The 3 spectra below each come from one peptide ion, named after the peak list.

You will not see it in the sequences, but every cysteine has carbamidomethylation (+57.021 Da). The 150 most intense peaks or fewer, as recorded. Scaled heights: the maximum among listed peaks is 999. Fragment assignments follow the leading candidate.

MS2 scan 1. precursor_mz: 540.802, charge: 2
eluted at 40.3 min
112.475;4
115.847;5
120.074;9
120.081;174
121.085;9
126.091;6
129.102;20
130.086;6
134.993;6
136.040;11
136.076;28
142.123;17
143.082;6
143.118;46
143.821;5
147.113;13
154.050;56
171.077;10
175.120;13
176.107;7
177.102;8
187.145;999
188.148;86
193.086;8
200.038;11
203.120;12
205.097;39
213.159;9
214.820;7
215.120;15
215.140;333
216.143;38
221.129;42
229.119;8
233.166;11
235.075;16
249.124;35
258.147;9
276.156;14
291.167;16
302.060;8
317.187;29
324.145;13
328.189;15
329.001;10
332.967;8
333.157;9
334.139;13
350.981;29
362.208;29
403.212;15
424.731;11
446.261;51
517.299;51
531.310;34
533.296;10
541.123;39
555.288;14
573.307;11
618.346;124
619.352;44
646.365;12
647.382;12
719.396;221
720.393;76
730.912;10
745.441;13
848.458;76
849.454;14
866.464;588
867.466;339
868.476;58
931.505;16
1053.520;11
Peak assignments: {"120.08": "F immonium", "121.09": "F immonium iso1", "129.10": "y1-H2O", "130.09": "y1-NH3", "147.11": "y1", "187.15": "a2", "188.15": "a2 iso1", "215.14": "b2", "216.14": "b2 iso1", "221.13": "FT-CO internal", "249.12": "FT internal", "258.15": "y2-H2O", "276.16": "y2", "362.21": "b3", "424.73": "y8-H2O++", "446.26": "y4", "517.30": "y5", "618.35": "y6", "619.35": "y6 iso1", "719.40": "y7", "848.46": "y8-H2O", "849.45": "y8-H2O iso1", "866.46": "y8", "867.47": "y8 iso1", "868.48": "y8 iso2"}
First choice: TLFTTAGLEK, probability 99%
Chemical formula: C49H81N11O16

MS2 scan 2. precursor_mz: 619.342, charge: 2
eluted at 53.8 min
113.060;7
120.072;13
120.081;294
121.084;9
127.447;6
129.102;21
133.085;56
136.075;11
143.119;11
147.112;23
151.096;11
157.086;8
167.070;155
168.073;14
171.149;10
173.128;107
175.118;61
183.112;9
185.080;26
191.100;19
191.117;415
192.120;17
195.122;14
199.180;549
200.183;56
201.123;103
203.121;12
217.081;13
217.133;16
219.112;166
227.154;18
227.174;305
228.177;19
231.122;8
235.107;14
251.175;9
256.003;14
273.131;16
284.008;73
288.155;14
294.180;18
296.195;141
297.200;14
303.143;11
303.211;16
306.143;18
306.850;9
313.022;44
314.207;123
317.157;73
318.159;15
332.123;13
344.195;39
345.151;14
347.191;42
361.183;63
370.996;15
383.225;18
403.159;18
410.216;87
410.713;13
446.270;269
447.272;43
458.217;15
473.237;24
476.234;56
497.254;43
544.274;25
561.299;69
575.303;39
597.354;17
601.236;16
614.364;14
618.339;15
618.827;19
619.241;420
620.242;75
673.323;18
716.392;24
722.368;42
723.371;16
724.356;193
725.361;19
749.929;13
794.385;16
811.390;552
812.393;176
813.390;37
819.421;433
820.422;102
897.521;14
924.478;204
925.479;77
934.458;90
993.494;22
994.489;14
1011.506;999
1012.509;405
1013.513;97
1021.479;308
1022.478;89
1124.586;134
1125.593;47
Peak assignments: {"136.08": "Y immonium", "173.13": "LS-CO internal", "175.12": "y1", "183.11": "LS-H2O internal", "199.18": "a2", "200.18": "a2 iso1", "201.12": "LS internal", "227.17": "b2", "228.18": "b2 iso1", "288.16": "SLS internal", "296.20": "b3-H2O", "297.20": "b3-H2O iso1", "314.21": "b3", "446.27": "y4", "447.27": "y4 iso1", "497.25": "y9-H2O++", "544.27": "y5-NH3", "561.30": "y5", "724.36": "y6", "725.36": "y6 iso1", "811.39": "y7", "812.39": "y7 iso1", "813.39": "y7 iso2", "924.48": "y8", "925.48": "y8 iso1", "993.49": "y9-H2O", "994.49": "y9-H2O iso1", "1011.51": "y9", "1012.51": "y9 iso1", "1013.51": "y9 iso2", "1124.59": "y10", "1125.59": "y10 iso1"}
First choice: ILSLSYDGTLR, probability 99%
Chemical formula: C55H92N14O18; Protein match: WD repeat-containing protein 76 (WDR76, Q9H967)

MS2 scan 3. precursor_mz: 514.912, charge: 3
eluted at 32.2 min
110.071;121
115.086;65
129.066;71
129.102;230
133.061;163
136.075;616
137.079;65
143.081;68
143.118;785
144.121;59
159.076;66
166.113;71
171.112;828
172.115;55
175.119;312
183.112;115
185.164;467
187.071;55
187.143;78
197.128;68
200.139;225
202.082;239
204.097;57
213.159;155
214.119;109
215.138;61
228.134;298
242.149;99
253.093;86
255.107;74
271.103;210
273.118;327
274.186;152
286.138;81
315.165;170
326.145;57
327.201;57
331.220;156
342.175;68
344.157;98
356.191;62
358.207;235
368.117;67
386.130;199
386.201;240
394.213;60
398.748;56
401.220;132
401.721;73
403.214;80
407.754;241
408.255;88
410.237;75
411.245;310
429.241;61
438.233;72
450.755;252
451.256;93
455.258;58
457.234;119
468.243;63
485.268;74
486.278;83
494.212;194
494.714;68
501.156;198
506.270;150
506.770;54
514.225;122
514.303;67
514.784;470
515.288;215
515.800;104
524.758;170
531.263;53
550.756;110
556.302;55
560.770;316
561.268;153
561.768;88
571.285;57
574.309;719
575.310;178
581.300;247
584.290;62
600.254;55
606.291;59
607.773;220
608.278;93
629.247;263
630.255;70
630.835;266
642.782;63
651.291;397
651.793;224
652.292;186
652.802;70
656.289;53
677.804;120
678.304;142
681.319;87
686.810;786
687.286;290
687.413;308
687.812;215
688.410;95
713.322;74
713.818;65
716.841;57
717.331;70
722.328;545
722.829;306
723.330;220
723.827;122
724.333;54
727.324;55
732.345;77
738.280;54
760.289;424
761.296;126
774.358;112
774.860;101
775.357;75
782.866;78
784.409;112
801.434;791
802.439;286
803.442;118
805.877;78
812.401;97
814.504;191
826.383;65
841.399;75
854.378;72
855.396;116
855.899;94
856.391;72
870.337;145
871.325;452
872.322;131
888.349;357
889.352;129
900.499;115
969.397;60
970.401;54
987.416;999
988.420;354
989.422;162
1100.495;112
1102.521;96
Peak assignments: {"110.07": "H immonium", "115.09": "AA-CO internal", "143.08": "AA internal", "143.12": "a2", "144.12": "a2 iso1", "159.08": "AS internal", "171.11": "b2", "172.12": "b2 iso1", "185.16": "IV-CO internal", "200.14": "NI-CO internal", "202.08": "SN internal", "213.16": "IV internal", "228.13": "NI internal", "242.15": "b3", "253.09": "y2-H2O", "255.11": "ASN-H2O internal", "271.10": "y2", "273.12": "ASN internal", "315.17": "SNI internal", "327.20": "NIV internal", "344.16": "AASN internal", "368.12": "y3-H2O", "386.13": "y3", "386.20": "ASNI internal", "455.26": "NIVQ internal", "494.21": "y8++", "494.71": "y8++ iso1", "501.16": "y4", "550.76": "y9++", "556.30": "b6", "607.77": "y10++", "608.28": "y10++ iso1", "629.25": "y5", "630.26": "y5 iso1", "642.78": "y11-NH3++", "651.29": "y11++", "651.79": "y11++ iso1", "652.29": "y11++ iso2", "677.80": "y12-H2O++", "678.30": "y12-H2O++ iso1", "686.81": "y12++", "713.32": "y13-H2O++", "713.82": "y13-H2O++ iso1", "722.33": "y13++", "722.83": "y13++ iso1", "723.33": "y13++ iso2", "723.83": "y13++ iso3", "760.29": "y6", "761.30": "y6 iso1", "870.34": "y7-H2O", "871.33": "y7-NH3", "872.32": "y7-NH3 iso1", "888.35": "y7", "889.35": "y7 iso1", "969.40": "y8-H2O", "970.40": "y8-H2O iso1", "987.42": "y8", "988.42": "y8 iso1", "989.42": "y8 iso2", "1100.50": "y9"}
First choice: VAASNIVQMKDDHD, probability 99%
Chemical formula: C63H103N19O24S; Protein match: Proteasome subunit beta type-2 (PSMB2, P49721)

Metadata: Sample from Homo sapiens. Which fragmentation method? HCD.